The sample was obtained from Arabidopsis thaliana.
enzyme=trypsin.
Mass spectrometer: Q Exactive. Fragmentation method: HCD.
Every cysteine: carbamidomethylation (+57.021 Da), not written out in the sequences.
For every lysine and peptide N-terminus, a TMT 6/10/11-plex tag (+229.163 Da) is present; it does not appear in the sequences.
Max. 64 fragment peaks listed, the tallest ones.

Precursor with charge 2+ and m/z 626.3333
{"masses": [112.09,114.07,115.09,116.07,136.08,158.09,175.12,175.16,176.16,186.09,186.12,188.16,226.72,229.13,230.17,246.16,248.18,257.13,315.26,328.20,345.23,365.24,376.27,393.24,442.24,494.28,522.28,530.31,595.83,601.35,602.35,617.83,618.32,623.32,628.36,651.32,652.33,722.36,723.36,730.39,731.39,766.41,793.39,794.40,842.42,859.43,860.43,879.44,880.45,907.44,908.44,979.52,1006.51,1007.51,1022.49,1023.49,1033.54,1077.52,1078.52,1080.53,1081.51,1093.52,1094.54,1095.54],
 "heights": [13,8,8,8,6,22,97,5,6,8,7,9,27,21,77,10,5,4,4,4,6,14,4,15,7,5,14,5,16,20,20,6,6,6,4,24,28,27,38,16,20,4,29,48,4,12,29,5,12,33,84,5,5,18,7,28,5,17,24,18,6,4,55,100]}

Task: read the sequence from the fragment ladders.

The precursor has m/z 626.3333 and charge 2+, which gives a neutral mass of 1250.652 Da.

y ions read from the C-terminal end; the starting point is water plus a proton (19.018):
y1 175.12: +156.10 = R
y2 246.16: +71.04 = A
y3 345.23: +99.07 = V
y5 530.31: +185.08 = a gap consistent with A + N, or G + Q
y6 601.35: +71.04 = A
y7 730.39: +129.04 = E
y8 859.43: +129.04 = E
The whole peptide (MH+) lies 392.23 above the last y ion, matching Y with the terminal +229.16

b ions in order from the N-terminus, measured from a proton (1.007):
b1 393.24: +392.23 = Y with the terminal +229.16
b2 522.28: +129.04 = E
b3 651.32: +129.04 = E
b4 722.36: +71.04 = A
b5 793.39: +71.03 = A
b6 907.44: +114.05 = N
b7 1006.51: +99.07 = V
Subtracting water and the last b ion from MH+: 227.14 = a gap consistent with A + R, or L/I + N, or Q + V

YEEAANVAR is the matched peptide, and its calculated mass is 1250.646 Da.

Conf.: 99%
Fragment ions: y1 = 175.12 | y2 = 246.16 | y3 = 345.23 | y5 = 530.31 | y6 = 601.35 | y7 = 730.39 | y8 = 859.43 | b1 = 393.24 | b2 = 522.28 | b3 = 651.32 | b4 = 722.36 | b5 = 793.39 | b6 = 907.44 | b7 = 1006.51 | y1-NH3 = 158.09 | y2-NH3 = 229.13 | y3-NH3 = 328.20 | y4-NH3 = 442.24 | a1 = 365.24 | a2 = 494.28 | a3 = 623.32 | a6 = 879.44 | internal AAN = 257.13 | R-NH3 immonium = 112.09 | Y immonium = 136.08 | intact tag = 230.17